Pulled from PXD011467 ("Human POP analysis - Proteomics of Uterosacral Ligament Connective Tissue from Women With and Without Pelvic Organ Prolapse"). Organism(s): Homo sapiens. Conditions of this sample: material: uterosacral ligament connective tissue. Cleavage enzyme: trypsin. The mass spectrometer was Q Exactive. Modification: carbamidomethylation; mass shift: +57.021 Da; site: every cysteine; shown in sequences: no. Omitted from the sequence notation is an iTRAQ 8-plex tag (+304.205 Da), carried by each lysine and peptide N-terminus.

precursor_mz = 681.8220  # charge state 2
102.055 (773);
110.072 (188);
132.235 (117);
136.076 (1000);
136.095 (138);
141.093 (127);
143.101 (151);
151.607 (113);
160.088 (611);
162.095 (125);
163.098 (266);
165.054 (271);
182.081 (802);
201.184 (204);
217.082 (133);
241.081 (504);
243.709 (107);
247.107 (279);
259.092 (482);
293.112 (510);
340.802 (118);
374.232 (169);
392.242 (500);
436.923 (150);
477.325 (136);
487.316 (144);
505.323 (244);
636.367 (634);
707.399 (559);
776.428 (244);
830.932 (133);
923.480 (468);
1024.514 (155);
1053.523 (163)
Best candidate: SLMASEEEY
Match confidence: 0.99
Lower-ranked matches: none
Mods: only the fixed ones | Formula: C51[13C]7H91N12[15N]O22S | Monoisotopic mass: 1361.6328 Da | Cleavages seen: 6 of 8 | Precursor neutral mass: 1361.629 Da | Order taken from the database: S5-E6
Marked peaks:
102.055 (773) = immonium E;
110.072 (188) = ?;
132.235 (117) = ?;
136.076 (1000) = immonium Y;
136.095 (138) = ?;
141.093 (127) = ?;
143.101 (151) = ?;
151.607 (113) = ?;
160.088 (611) = ?;
162.095 (125) = ?;
163.098 (266) = ?;
165.054 (271) = ?;
182.081 (802) = y1;
201.184 (204) = ?;
217.082 (133) = int. SE;
241.081 (504) = int. EE-H2O;
243.709 (107) = ?;
247.107 (279) = ?;
259.092 (482) = int. EE;
293.112 (510) = y2-H2O;
340.802 (118) = ?;
374.232 (169) = ?;
392.242 (500) = b1;
436.923 (150) = ?;
477.325 (136) = a2;
487.316 (144) = b2-H2O;
505.323 (244) = b2;
636.367 (634) = b3;
707.399 (559) = b4;
776.428 (244) = b5-H2O;
830.932 (133) = ?;
923.480 (468) = b6;
1024.514 (155) = ?;
1053.523 (163) = ?